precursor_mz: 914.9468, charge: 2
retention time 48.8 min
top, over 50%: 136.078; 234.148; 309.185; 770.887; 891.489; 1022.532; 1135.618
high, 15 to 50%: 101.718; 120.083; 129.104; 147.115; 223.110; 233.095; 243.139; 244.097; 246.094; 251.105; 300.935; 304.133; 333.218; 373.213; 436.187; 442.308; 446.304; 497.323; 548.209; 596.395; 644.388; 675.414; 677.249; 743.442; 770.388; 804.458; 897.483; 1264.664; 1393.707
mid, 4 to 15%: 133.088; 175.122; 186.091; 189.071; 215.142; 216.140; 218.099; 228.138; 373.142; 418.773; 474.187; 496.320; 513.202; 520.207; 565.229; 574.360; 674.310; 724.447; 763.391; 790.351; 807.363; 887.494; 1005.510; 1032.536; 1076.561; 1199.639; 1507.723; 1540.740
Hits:
#1 YSANEELMSETQLVSK - 0.99
Modifications: none
Theoretical neutral mass: 1827.8560 Da
Matched intensity: 57%
Species: Carnobacterium maltaromaticum
Precursor neutral mass: 1827.879 Da
Order not shown by the fragments: Y1-S2, A3-N4
Assigned peaks:
- 129.104: y1-H2O
- 136.078: Y immonium
- 147.115: y1
- 186.091: internal AN
- 215.142: internal EL-CO
- 216.140: y2-H2O
- 223.110: a2
- 233.095: b2-H2O
- 234.148: y2
- 243.139: internal EL
- 244.097: internal NE
- 251.105: b2
- 304.133: b3-H2O
- 333.218: y3
- 373.142: internal NEE
- 436.187: b4
- 446.304: y4
- 548.209: b5-NH3
- 565.229: b5
- 574.360: y5
- 675.414: y6
- 677.249: b6-NH3
- 804.458: y7
- 807.363: b7
- 891.489: y8
- 1005.510: y9-NH3
- 1022.532: y9
- 1135.618: y10
- 1264.664: y11
- 1393.707: y12

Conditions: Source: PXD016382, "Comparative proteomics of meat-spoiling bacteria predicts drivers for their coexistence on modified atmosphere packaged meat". For digestion, trypsin was used. Fragmentation by HCD; spectra measured on Q Exactive HF-X.